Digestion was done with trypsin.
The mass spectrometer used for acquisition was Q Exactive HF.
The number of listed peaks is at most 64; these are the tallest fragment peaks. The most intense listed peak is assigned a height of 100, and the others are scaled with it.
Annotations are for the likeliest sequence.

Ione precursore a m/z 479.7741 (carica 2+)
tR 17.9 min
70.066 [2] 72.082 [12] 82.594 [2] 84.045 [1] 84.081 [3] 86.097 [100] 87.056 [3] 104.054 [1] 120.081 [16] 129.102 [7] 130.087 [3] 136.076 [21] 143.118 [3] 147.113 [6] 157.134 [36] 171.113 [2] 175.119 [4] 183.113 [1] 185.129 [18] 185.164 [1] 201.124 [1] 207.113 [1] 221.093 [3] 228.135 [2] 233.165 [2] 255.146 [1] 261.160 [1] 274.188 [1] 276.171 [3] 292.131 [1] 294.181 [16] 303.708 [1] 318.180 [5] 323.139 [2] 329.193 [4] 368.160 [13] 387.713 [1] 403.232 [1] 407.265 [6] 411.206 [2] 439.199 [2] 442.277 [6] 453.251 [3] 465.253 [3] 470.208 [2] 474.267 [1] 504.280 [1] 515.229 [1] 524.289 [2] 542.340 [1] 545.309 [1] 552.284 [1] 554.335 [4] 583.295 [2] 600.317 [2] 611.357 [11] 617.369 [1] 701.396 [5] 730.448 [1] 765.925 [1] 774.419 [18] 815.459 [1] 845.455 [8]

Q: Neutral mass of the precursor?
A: Taking the proton mass 1.00728 off the m/z and then multiplying by 2 gives 957.534 Da.

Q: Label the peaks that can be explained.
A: [(84.08, "Imm-K-NH3"), (86.10, "Imm-L/I"), (120.08, "Imm-F"), (129.10, "y1-H2O"), (130.09, "y1-NH3"), (136.08, "Imm-Y"), (147.11, "y1"), (157.13, "a2"), (185.13, "b2"), (221.09, "YG internal"), (233.17, "FL-CO internal"), (261.16, "FL internal"), (276.17, "y2-H2O"), (292.13, "AYG internal"), (294.18, "y2"), (318.18, "GFL internal"), (368.16, "YGF internal"), (387.71, "y6 2+"), (407.27, "y3"), (439.20, "AYGF internal"), (465.25, "GFLF internal"), (524.29, "a5"), (552.28, "b5"), (554.34, "y4"), (611.36, "y5"), (774.42, "y6"), (845.46, "y7")]

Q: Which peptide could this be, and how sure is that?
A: LAYGFLFK - 99%